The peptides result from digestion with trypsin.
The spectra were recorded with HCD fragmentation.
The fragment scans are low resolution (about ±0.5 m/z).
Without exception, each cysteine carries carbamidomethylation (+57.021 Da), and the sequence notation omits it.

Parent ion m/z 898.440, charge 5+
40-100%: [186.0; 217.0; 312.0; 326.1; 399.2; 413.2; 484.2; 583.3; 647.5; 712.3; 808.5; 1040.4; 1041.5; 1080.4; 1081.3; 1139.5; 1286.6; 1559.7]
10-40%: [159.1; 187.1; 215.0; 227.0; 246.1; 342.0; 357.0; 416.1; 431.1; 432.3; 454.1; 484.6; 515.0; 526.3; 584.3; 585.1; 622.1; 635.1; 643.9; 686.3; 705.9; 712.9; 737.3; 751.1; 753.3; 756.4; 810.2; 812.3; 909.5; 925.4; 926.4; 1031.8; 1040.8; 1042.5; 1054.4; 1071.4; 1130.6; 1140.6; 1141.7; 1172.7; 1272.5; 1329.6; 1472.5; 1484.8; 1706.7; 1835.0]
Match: DTLTISGKPEVTCVVVDVGQDDPEVQFSWFVDNVEVHTAR
Chance of being right: 0.99
Close rivals: n/a
Formula: C197H303N51O67S
Share of listed intensity explained: 45%
Bond coverage: 17 of 39
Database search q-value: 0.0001
Identified fragments:
imm W: 159.1
b2: 217.0
y2: 246.1
y6 2+: 357.0
b4-H2O: 413.2
b4: 431.1
y4: 484.2
b5-H2O: 526.3
y5: 583.3
y5 M+1: 584.3
b12 2+: 622.1
y11 2+: 643.9
y6: 712.3
y8: 925.4
y17 2+: 1031.8
y9: 1040.4
y18 2+: 1080.4
y10: 1139.5
y10 M+1: 1140.6
b11: 1141.7
y11: 1286.6
y12: 1472.5
y13: 1559.7
y14: 1706.7